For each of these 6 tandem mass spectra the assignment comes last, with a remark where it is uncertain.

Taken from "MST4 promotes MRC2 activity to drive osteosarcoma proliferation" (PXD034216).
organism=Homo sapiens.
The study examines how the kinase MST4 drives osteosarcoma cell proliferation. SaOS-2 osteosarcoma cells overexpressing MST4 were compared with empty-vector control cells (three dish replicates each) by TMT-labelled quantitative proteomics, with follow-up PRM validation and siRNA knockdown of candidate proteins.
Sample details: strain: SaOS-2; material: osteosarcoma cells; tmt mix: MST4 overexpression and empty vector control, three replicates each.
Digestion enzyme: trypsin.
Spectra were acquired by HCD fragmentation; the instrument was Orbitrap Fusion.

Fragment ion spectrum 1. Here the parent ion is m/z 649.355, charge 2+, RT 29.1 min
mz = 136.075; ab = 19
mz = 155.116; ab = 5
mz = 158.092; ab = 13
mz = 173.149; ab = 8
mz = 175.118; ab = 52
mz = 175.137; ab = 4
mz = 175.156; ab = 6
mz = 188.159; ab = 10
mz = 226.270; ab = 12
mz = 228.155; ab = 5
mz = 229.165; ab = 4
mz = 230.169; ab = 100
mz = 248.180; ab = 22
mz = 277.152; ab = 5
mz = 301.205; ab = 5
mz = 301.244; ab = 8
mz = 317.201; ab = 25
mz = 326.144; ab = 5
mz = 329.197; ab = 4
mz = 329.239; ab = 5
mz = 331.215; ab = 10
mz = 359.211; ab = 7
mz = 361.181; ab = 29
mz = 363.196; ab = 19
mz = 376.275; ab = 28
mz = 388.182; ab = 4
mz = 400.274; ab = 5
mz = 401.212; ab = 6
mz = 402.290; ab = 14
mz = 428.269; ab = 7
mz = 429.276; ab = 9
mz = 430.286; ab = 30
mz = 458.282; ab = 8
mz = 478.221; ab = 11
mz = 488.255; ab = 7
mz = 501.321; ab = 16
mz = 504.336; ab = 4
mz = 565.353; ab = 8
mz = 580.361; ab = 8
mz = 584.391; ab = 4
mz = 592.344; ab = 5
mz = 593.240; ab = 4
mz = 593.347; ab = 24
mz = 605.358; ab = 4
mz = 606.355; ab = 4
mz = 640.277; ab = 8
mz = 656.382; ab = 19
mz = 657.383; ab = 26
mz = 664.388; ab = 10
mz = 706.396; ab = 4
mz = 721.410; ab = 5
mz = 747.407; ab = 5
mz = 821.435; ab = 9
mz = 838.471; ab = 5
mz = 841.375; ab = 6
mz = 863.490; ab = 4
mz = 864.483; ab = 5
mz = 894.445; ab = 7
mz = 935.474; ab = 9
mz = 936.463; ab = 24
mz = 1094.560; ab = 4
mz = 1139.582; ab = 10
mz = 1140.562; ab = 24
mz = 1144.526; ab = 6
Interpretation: (+229.16)-EETEGFK(+229.16)
Match probability: 0.90
Other contenders: -
Modified residues: a TMT 6/10/11-plex tag on the N-terminus and a TMT 6/10/11-plex tag on K7; Protein match: Parafibromin (CDC73, Q6P1J9); Position in protein: 302-308; Taxon: Homo sapiens
Annotated peaks: {"tag ion": 230.17, "a1": 331.22, "b1": 359.21, "y1": 376.28, "b2": 488.26, "y3": 580.36}

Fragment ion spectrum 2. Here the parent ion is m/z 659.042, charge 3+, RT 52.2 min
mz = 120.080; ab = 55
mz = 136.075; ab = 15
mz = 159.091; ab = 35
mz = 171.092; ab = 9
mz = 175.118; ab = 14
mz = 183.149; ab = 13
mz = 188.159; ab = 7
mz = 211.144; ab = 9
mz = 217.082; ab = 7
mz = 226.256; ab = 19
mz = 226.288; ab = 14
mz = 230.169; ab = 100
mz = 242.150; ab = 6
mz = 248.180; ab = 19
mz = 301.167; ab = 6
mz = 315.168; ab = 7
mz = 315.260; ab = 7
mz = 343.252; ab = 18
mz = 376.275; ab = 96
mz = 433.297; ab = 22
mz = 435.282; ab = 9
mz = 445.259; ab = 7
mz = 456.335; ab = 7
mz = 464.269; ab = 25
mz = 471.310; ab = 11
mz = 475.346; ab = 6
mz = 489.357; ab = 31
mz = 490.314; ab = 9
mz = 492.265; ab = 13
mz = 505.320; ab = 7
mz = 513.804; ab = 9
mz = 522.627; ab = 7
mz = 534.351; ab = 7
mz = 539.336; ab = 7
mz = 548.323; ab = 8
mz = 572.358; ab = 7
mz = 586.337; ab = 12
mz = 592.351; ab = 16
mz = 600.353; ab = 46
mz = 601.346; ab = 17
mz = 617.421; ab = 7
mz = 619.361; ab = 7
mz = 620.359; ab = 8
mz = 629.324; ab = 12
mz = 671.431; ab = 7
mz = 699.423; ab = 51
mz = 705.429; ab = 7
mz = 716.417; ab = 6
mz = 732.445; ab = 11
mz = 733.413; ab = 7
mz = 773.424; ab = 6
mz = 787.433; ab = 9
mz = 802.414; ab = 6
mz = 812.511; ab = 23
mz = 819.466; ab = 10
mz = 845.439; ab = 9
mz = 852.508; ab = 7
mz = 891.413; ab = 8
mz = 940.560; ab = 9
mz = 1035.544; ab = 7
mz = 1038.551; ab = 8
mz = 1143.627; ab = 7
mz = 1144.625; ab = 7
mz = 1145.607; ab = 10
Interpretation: (+229.16)-LQEVLQSESDQLK(+229.16)
Match probability: 0.99
Other contenders: -
Modified residues: a TMT 6/10/11-plex tag on the N-terminus and a TMT 6/10/11-plex tag on K13; Protein match: Centromere-associated protein E (CENPE, Q02224); Position in protein: 1450-1462; Taxon: Homo sapiens
Annotated peaks: {"tag ion": 230.17, "a1": 315.26, "b1": 343.25, "y1": 376.28, "b2": 471.31, "y2": 489.36, "a3": 572.36, "b3": 600.35, "y3": 617.42, "b4": 699.42, "y4": 732.45, "b5": 812.51, "y5": 819.47, "b6": 940.56, "y7": 1035.54, "y8-H2O": 1145.61}

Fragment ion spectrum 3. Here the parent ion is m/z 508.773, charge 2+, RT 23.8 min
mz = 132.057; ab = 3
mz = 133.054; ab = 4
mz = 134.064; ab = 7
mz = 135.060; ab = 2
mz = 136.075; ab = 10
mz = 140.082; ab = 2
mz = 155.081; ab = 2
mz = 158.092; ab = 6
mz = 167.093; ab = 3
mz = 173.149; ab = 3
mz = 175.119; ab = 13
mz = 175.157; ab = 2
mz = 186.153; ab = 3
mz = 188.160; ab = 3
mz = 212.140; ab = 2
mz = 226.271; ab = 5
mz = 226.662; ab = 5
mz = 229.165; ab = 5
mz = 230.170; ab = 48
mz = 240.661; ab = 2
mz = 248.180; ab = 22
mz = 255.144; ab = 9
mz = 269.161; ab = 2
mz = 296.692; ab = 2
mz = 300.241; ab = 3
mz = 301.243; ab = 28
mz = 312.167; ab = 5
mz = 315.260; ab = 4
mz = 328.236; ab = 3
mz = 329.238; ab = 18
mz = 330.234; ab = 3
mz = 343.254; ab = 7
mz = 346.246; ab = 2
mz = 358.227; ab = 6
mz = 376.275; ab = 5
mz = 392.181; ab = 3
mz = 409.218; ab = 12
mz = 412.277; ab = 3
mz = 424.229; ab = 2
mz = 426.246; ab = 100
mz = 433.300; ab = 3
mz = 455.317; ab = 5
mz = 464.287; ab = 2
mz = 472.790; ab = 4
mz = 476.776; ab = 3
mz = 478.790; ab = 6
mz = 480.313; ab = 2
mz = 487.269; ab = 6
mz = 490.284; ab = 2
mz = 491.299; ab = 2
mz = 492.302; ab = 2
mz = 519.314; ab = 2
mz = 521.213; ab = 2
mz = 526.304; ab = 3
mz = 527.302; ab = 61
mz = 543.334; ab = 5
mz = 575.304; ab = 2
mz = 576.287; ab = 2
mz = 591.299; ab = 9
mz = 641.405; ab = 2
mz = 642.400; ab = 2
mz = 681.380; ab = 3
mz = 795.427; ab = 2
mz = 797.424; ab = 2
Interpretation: (+229.16)-DVM(+15.99)PGPR
Match probability: 0.65
Other contenders: something unlisted - 0.35
Annotated peaks: {"y1-NH3": 158.09, "y1": 175.12, "tag ion": 230.17, "y2-NH3": 255.14, "y3-NH3": 312.17, "y4-NH3": 409.22, "y4": 426.25, "prec-CH4SO++": 476.78, "b3-CH4SO": 527.30, "b3": 591.30, "b5-CH4SO": 681.38}

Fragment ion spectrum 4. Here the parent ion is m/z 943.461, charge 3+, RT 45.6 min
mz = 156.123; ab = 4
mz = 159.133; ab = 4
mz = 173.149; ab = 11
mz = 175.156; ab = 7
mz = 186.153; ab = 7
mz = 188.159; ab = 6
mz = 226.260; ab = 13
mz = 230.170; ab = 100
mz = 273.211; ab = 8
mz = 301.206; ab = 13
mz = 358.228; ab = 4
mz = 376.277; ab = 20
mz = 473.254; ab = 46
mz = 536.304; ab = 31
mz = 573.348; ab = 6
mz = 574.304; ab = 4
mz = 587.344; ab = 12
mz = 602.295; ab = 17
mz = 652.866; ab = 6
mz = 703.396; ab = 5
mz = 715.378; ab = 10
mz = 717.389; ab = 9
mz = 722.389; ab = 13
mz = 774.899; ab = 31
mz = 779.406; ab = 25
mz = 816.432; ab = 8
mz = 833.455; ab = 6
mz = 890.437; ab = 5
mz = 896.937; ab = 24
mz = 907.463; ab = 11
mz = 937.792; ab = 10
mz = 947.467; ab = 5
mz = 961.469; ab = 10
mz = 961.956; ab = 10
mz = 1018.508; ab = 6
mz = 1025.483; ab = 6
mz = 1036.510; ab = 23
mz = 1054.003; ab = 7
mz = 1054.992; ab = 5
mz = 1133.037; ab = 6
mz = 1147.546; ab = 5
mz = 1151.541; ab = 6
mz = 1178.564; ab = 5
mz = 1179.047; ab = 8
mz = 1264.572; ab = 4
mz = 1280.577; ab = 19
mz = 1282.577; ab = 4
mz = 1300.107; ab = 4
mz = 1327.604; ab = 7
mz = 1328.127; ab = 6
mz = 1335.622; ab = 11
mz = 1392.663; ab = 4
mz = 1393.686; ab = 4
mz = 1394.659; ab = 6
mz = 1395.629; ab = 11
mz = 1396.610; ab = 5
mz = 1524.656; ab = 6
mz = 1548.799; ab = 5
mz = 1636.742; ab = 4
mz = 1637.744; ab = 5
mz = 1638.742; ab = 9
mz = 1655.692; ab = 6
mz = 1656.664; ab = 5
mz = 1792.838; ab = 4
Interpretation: (+229.16)-AGDELTK(+229.16)MEDEDEQGWC(+57.02)K(+229.16)
Match probability: 0.99
Other contenders: -
Modified residues: a TMT 6/10/11-plex tag on the N-terminus, a TMT 6/10/11-plex tag on K7, carbamidomethylation on C17 and a TMT 6/10/11-plex tag on K18; Protein match: Protein kinase C and casein kinase substrate in neurons protein 2 (PACSIN2, Q9UNF0); Position in protein: 449-466; Taxon: Homo sapiens
Annotated peaks: {"tag ion": 230.17, "a1": 273.21, "b1": 301.21, "b2": 358.23, "y1": 376.28, "b3": 473.25, "y2": 536.30, "a4": 574.30, "b7++": 587.34, "b4": 602.30, "b8++": 652.87, "b5": 715.38, "b9++": 717.39, "y3": 722.39, "b10++": 774.90, "y4": 779.41, "b6": 816.43, "y5-NH3": 890.44, "b12++": 896.94, "y5": 907.46, "prec-NH3+++": 937.79, "b13++": 961.47, "y6-H2O": 1018.51, "b14++": 1025.48, "y6": 1036.51, "b15++": 1054.00, "y7": 1151.54, "y15++": 1178.56, "y17++": 1264.57, "y8": 1280.58, "y9": 1395.63, "y10": 1524.66, "b10": 1548.80, "y11": 1655.69, "b12": 1792.84}

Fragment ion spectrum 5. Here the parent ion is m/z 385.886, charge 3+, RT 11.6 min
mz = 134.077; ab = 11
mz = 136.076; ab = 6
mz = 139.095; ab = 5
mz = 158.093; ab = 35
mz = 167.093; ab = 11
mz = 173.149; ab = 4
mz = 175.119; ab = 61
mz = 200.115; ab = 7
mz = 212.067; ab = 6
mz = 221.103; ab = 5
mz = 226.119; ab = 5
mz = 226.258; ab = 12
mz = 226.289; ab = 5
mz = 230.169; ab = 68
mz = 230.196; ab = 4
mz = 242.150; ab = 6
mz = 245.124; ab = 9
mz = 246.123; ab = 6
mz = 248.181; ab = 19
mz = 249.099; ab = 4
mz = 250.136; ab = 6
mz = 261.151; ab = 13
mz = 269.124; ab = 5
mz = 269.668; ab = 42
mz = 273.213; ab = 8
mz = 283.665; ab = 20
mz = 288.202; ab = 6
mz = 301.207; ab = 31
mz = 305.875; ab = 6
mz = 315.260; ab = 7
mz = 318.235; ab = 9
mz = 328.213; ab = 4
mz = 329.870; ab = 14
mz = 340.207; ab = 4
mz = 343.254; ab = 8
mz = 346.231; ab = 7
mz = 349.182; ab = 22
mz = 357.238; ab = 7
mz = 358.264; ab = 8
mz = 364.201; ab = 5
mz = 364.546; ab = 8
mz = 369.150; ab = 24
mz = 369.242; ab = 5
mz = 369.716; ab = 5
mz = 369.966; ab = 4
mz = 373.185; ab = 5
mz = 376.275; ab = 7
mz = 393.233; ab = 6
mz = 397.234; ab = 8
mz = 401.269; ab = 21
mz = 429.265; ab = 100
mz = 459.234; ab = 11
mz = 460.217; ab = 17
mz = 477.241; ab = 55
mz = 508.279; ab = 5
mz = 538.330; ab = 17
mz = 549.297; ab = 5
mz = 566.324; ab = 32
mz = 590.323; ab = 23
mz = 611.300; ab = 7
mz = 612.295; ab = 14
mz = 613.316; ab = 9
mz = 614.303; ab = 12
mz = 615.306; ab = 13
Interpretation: (+229.16)-AQHLQSSR
Match probability: 0.99
Other contenders: -
Modified residues: a TMT 6/10/11-plex tag on the N-terminus; Protein match: Transforming growth factor beta-1 proprotein (TGFB1, P01137); Position in protein: 268-275; Taxon: Homo sapiens
Annotated peaks: {"y1-NH3": 158.09, "y1": 175.12, "tag ion": 230.17, "internal LQ": 242.15, "y2-NH3": 245.12, "a1": 273.21, "b3++": 283.67, "b1": 301.21, "b4++": 340.21, "y3": 349.18, "a2": 401.27, "b2": 429.27, "y4-H2O": 459.23, "y4-NH3": 460.22, "y4": 477.24, "a3": 538.33, "b3-NH3": 549.30, "b3": 566.32, "y5": 590.32}

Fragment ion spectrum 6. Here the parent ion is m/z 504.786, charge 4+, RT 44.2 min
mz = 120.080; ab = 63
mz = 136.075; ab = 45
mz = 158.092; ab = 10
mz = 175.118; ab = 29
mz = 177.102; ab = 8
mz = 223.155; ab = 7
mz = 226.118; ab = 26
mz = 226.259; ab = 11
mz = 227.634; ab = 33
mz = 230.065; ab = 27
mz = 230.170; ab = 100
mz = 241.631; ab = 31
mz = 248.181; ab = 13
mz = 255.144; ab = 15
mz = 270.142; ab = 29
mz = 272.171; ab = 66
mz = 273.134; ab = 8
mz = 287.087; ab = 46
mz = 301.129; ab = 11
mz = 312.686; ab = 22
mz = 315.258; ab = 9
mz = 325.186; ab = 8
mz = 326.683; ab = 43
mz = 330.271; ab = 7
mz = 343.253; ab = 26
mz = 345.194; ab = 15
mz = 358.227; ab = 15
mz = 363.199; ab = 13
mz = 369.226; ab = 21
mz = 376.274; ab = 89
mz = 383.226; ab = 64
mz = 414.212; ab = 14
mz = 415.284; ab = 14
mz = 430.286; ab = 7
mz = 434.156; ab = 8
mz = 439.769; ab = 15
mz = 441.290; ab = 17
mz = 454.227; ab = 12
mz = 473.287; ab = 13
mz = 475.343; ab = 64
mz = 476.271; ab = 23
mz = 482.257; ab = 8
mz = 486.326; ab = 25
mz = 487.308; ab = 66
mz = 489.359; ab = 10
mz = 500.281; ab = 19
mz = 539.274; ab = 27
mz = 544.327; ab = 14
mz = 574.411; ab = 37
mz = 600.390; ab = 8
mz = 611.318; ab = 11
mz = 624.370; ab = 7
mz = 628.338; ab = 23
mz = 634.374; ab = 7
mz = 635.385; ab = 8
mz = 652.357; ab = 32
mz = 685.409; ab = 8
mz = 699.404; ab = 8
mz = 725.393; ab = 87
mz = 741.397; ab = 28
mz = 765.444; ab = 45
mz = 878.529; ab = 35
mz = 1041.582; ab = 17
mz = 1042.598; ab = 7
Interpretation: (+229.16)-DHGLLIYHIPQVEPR
Match probability: 0.99
Other contenders: -
Modified residues: a TMT 6/10/11-plex tag on the N-terminus; Protein match: Small ribosomal subunit protein mS40 (MRPS18B, Q9Y676); Position in protein: 159-173; Taxon: Homo sapiens
Annotated peaks: {"Imm-Y": 136.08, "y1-NH3": 158.09, "y1": 175.12, "internal PQ": 226.12, "tag ion": 230.17, "b2++": 241.63, "y2-NH3": 255.14, "b3++": 270.14, "y2": 272.17, "internal YH-CO": 273.13, "internal YH": 301.13, "internal PQV": 325.19, "b4++": 326.68, "b1": 345.19, "y6++": 363.20, "b5++": 383.23, "internal IYH": 414.21, "b6++": 439.77, "internal PQVE": 454.23, "b2": 482.26, "y4": 500.28, "b3": 539.27, "y5-NH3": 611.32, "y5": 628.34, "b4": 652.36, "y6": 725.39, "b5": 765.44, "b6": 878.53, "b7": 1041.58}